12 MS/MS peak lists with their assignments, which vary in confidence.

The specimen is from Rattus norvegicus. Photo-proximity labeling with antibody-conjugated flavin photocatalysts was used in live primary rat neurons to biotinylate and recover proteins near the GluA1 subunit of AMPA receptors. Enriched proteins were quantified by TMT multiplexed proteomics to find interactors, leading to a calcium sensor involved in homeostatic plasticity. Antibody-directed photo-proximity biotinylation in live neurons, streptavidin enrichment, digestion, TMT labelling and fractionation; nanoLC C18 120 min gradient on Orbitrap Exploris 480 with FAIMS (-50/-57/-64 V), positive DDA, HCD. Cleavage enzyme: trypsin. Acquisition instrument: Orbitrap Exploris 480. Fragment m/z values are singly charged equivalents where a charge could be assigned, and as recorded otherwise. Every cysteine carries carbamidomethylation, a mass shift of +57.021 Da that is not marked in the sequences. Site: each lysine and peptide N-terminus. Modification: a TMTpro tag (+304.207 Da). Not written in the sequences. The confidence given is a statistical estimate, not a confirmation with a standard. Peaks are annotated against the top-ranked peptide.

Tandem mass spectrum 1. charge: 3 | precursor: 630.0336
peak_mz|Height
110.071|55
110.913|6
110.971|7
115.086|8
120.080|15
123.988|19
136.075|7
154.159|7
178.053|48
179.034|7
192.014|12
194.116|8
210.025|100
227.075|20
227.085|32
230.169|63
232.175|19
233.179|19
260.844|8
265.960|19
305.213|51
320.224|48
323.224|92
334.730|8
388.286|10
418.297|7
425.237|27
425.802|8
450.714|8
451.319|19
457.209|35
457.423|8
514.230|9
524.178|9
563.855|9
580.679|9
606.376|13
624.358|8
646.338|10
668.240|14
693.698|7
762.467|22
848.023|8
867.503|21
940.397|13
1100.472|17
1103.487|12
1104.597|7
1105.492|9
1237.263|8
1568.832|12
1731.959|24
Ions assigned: no assignments
Matches: none found

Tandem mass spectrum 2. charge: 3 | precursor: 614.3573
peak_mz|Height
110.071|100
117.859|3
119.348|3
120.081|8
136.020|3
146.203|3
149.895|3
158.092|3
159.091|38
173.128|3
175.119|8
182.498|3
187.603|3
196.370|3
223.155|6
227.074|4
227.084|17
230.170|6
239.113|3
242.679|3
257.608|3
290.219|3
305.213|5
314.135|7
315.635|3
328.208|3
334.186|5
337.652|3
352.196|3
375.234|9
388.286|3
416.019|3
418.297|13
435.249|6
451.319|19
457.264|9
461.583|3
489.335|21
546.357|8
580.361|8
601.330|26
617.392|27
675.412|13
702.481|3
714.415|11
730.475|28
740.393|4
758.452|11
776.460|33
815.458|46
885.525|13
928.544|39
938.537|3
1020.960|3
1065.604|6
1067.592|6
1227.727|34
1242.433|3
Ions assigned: no assignments
Matches: no reliable match

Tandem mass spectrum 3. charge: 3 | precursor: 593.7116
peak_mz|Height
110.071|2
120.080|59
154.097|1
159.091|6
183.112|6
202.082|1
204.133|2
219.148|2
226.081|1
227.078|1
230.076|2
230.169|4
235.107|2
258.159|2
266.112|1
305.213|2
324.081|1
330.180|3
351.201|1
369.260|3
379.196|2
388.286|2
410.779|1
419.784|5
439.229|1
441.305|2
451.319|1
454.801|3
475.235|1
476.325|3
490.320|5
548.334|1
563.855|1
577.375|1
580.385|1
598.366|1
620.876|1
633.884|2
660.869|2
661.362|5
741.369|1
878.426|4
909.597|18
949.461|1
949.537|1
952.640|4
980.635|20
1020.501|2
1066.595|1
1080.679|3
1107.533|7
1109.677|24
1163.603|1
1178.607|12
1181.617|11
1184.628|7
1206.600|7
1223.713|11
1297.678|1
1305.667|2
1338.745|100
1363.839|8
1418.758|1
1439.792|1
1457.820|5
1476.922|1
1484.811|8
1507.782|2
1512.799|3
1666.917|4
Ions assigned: no assignments
Matches: no reliable match

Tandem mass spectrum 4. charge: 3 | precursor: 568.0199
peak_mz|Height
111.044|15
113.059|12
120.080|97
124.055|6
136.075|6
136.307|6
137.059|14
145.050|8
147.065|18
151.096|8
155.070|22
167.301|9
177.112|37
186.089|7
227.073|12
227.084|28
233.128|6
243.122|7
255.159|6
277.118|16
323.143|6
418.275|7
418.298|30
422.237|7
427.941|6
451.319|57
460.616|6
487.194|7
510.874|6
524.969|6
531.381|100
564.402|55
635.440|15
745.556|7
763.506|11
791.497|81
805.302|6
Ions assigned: 120.080: immonium F | 136.075: immonium Y | 277.118: int(FE) | 418.298: b1 | 451.319: y1 | 531.381: b2 | 564.402: y2 | 635.440: y3 | 763.506: a4 | 791.497: b4
Matches: {"IIPYFEALK": "90%"}
Mods: only the fixed ones | Theoretical neutral mass: 1701.0362 Da | Precursor error: +1.0 ppm | Share of listed intensity explained: 62% | Bond coverage: 6 of 8

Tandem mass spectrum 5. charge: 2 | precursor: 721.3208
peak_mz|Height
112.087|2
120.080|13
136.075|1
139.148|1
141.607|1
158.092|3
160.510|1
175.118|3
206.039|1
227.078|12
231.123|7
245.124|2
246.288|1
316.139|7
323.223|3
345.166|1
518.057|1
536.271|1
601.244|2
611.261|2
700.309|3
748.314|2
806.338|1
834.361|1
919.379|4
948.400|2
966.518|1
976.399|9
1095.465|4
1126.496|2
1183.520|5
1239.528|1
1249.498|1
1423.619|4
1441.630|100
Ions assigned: no assignments
Matches: unknown

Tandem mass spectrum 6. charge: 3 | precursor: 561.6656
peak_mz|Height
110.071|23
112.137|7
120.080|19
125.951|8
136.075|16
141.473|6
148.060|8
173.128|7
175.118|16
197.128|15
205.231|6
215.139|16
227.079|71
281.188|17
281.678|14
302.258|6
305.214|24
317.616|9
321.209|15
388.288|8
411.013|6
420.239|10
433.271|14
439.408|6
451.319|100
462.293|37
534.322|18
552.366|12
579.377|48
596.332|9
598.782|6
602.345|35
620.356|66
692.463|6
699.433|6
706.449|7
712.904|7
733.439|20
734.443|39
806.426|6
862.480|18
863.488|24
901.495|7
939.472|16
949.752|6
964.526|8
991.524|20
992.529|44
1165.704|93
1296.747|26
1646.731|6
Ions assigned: 281.678: y2-17^2 | 305.214: tag ion | 420.239: b1 | 451.319: y1 | 579.377: y2 | 602.345: b3-18 | 620.356: b3 | 692.463: y3 | 733.439: b4 | 862.480: b5 | 991.524: b6
Matches: {"DLSLEEIQK": "95%"}
Mods: only the fixed ones | Theoretical neutral mass: 1681.9747 Da | Precursor error: +0.1 ppm | Share of listed intensity explained: 35% | Bond coverage: 7 of 8

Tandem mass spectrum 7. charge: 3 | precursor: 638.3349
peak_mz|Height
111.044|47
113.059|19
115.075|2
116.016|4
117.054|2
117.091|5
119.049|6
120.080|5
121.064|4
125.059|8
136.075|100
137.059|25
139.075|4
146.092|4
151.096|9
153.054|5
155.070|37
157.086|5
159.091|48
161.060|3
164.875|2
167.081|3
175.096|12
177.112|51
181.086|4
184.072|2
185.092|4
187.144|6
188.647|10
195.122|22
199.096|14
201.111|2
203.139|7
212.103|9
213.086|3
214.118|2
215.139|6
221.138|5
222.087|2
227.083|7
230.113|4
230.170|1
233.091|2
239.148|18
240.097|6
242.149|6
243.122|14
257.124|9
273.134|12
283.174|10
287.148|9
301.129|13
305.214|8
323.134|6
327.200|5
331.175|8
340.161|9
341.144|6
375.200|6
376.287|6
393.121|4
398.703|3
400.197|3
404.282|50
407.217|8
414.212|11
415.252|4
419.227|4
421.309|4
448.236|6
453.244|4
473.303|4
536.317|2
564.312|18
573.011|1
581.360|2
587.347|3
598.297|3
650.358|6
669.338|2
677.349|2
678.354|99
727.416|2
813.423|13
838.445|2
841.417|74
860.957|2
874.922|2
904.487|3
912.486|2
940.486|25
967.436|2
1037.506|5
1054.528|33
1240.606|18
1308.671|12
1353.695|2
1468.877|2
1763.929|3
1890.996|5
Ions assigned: no assignments
Matches: unknown

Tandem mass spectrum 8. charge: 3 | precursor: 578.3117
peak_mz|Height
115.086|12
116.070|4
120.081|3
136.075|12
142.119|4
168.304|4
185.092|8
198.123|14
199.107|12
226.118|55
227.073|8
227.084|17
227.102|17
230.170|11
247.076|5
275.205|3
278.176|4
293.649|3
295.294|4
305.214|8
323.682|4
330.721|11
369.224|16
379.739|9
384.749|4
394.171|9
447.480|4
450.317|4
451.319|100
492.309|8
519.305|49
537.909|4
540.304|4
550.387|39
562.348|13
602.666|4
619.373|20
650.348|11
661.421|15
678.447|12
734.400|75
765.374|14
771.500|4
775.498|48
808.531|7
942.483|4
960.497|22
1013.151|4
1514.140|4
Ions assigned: no assignments
Matches: unknown

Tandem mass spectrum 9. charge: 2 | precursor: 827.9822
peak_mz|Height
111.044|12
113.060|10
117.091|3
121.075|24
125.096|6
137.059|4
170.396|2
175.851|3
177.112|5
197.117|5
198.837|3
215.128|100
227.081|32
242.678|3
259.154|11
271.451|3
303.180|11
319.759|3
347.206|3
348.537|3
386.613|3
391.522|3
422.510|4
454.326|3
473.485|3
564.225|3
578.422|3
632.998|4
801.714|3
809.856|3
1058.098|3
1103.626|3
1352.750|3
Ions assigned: no assignments
Matches: unidentified

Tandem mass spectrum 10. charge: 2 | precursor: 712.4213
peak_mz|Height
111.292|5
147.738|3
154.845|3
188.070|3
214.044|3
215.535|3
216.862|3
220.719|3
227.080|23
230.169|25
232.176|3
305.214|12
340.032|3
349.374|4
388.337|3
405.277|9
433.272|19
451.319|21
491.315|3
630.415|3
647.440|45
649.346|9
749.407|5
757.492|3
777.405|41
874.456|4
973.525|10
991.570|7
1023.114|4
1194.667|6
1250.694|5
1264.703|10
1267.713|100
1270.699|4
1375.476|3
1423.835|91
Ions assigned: 305.214: tag ion | 405.277: a1 | 433.272: b1 | 451.319: y1 | 630.415: y3-17 | 647.440: y3 | 649.346: b3 | 749.407: a4 | 757.492: y4-18 | 777.405: b4 | 874.456: b5 | 973.525: b6 | 991.570: y6 | 1423.835: precursor
Matches: {"QSEQPVK": "80%", "another sequence or form": "20%"}

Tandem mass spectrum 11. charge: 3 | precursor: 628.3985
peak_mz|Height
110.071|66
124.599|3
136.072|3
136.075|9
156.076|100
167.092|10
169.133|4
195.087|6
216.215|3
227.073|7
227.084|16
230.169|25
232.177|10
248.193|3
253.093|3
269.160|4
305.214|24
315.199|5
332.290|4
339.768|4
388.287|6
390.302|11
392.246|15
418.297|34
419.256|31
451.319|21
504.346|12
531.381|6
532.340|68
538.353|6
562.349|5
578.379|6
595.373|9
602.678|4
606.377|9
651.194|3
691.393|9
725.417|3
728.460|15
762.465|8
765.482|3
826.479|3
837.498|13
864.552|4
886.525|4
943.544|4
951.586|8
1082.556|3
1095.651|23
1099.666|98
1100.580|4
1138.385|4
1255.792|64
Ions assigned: no assignments
Matches: not identified

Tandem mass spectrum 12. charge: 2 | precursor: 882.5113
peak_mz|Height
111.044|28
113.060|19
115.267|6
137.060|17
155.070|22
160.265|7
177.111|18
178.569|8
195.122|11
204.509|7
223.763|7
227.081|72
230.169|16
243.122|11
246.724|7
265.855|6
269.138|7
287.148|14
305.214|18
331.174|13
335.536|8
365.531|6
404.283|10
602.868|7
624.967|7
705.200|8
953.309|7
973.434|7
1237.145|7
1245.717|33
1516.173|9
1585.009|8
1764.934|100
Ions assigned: no assignments
Matches: no peptide assigned